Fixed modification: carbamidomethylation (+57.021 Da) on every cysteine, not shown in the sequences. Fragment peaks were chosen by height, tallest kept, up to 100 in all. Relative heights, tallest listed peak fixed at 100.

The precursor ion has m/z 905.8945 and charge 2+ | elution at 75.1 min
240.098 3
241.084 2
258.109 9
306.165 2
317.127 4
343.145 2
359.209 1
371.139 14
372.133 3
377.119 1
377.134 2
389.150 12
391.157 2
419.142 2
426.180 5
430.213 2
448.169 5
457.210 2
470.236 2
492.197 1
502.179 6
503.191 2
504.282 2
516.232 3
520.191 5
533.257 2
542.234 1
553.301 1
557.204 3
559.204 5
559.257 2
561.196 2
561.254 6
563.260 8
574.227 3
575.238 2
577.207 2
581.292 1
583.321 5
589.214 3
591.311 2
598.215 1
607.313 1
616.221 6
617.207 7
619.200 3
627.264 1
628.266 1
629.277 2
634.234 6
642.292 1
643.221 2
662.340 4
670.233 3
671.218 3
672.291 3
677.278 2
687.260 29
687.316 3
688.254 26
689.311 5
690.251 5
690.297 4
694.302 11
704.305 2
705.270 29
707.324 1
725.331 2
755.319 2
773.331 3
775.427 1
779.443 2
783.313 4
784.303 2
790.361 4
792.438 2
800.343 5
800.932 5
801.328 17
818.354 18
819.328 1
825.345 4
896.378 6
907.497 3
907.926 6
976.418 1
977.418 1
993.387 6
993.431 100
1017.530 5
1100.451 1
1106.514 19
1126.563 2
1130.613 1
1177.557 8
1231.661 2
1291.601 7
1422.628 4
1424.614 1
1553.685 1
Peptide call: EQMMNALPAMMEQMR
Confidence: 0.99
Modifications: none
Molecular formula: C72H123N21O23S5
Calculated monoisotopic mass: 1809.7704 Da
Precursor mass error: +2.2 ppm
Share of listed intensity explained: 70%
Precursor neutral mass: 1809.774 Da
Residues whose order the peaks leave open: E1-Q2, E12-R15
Marked peaks:
- 240.098: b2-H2O
- 241.084: b2-NH3
- 258.109: b2
- 317.127: MNA internal
- 371.139: b3-H2O
- 377.134: MMN internal
- 389.150: b3
- 430.213: MNAL internal
- 448.169: MMNA internal
- 492.197: a4
- 502.179: b4-H2O
- 520.191: b4
- 563.260: y4
- 616.221: b5-H2O
- 617.207: b5-NH3
- 634.234: b5
- 677.278: y5-NH3
- 687.260: b6-H2O
- 688.254: b6-NH3
- 694.302: y5
- 705.270: b6
- 790.361: a7
- 800.343: b7-H2O
- 801.328: b7-NH3
- 818.354: b7
- 825.345: y6
- 896.378: y7
- 976.418: y8-NH3
- 977.418: y8-NH3 M+1
- 993.431: y8
- 1100.451: b10-NH3
- 1106.514: y9
- 1177.557: y10
- 1291.601: y11
- 1422.628: y12
- 1553.685: y13

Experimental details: Biological source: Adineta vaga. The proteins underwent trypsin digestion. The instrument was timsTOF Pro.